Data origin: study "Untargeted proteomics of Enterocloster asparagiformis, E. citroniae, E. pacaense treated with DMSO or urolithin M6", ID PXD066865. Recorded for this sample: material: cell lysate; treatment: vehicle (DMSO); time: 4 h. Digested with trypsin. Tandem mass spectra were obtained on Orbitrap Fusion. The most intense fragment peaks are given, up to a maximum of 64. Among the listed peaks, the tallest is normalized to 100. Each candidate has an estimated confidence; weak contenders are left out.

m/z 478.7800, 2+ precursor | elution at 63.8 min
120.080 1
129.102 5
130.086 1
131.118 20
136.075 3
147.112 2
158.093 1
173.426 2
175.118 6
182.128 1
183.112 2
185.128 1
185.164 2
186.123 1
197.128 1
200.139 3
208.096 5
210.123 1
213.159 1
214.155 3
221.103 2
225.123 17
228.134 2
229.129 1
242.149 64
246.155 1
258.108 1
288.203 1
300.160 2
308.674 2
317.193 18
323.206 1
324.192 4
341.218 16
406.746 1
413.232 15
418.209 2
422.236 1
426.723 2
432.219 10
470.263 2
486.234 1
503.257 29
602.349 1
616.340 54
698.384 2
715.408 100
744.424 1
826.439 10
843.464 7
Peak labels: 715.41 (y7) | 242.15 (b2) | 616.34 (y6) | 503.26 (y5) | 317.19 (y3) | 225.12 (b2-NH3) | 341.22 (b3) | 413.23 (y8-H2O++) | 826.44 (y8-NH3) | 432.22 (y4) | 843.46 (y8) | 175.12 (y1) | 324.19 (b3-NH3) | 214.16 (a2) | 200.14 (internal-QV-CO) | 308.67 (y6++) | 228.13 (internal-QV) | 185.16 (internal-VL-CO) | 300.16 (y6-NH3++) | 698.38 (y7-NH3) | 470.26 (precursor-NH3++) | 213.16 (internal-VL) | 185.13 (internal-LA) | 486.23 (y5-NH3) | 229.13 (y2-NH3) | 246.16 (y2) | 422.24 (y8++) | 323.21 (b3-H2O) | 158.09 (y1-NH3) | 258.11 (internal-ADA)
Leading candidate: IQVLADAAR, 0.99
Modifications: none
Monoisotopic mass: 955.5451 Da
Precursor mass error: +0.4 ppm
Intensity explained: 87%
Cleavages seen: 8 of 8
Protein's organism: Enterocloster citroniae